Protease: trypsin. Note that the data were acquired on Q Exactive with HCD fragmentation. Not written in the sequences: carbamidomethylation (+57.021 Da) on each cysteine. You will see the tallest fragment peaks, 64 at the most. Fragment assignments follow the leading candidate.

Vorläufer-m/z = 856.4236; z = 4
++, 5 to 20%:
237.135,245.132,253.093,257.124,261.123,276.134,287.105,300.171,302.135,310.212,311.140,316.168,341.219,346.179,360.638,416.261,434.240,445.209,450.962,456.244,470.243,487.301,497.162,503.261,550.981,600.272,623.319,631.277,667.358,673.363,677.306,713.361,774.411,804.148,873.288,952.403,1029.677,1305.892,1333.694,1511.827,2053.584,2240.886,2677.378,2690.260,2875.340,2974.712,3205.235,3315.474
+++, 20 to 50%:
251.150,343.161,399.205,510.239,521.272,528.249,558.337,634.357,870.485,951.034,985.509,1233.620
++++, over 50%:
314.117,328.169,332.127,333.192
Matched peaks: y2 (333.192), y3 (434.240), y4 (521.272), y5 (634.357), y7 (870.485), y8 (985.509), y10 (1233.620), b3 (332.127), b4 (445.209), b23 (2690.260), y2-NH3 (316.168), y4-H2O (503.261), b3-H2O (314.117), b5-H2O (528.249), internal MLT-H2O (328.169), internal ILN (341.219), internal LND (343.161), internal MLT (346.179), internal ILND (456.244), internal HEDD (497.162)
Ranking:
#1 EAMLTILNDLHEDDYFGIVTFDHVISTWK: high, 90%
Mods: none
Error: +3.3 ppm
Intensity explained: 50%
Residues whose order the peaks leave open: E1-M3, T5-V19, T20-F21, W28-K29